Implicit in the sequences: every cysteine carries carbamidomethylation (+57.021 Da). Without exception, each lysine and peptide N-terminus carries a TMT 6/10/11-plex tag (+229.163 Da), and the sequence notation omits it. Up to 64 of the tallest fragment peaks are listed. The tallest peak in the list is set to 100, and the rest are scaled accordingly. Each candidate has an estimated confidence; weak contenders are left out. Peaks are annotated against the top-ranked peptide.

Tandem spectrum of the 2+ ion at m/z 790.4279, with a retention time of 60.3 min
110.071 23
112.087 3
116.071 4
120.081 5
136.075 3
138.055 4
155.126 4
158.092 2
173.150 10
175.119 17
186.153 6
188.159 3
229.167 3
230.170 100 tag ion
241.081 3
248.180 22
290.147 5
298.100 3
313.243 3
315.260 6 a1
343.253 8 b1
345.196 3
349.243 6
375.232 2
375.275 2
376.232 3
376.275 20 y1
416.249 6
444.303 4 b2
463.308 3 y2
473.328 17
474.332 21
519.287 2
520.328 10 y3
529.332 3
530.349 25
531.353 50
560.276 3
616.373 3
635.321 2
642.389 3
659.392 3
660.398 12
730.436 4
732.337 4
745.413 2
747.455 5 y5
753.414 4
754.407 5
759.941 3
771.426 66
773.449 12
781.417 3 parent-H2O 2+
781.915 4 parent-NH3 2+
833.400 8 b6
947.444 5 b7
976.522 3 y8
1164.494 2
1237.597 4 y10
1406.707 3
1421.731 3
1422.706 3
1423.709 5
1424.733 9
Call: ITCGGDNIGSK, probability 90%
PTMs: only the fixed ones | Error: -1.8 ppm | Intensity explained: 30% | Cleavages seen: 8 of 10 | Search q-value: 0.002 | Neutral mass: 1578.841 Da | Residues the ladder does not order: G4-D6

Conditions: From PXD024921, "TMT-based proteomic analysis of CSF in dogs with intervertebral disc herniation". Sample organism: Canis lupus familiaris. CSF proteins (35 µg) reduced, alkylated, acetone-precipitated, trypsin-digested, TMT 10-plex labelled with pooled internal standard (131); nano-LC on 50 cm PepMap C18, 120 min gradient, Q Exactive Plus positive DDA Top8. Conditions of this sample: material: cerebrospinal fluid; multiplexed groups: intervertebral disc herniation and healthy control, with pooled internal standard. Digestion protease: trypsin. Mass spectrometer used: Q Exactive Plus.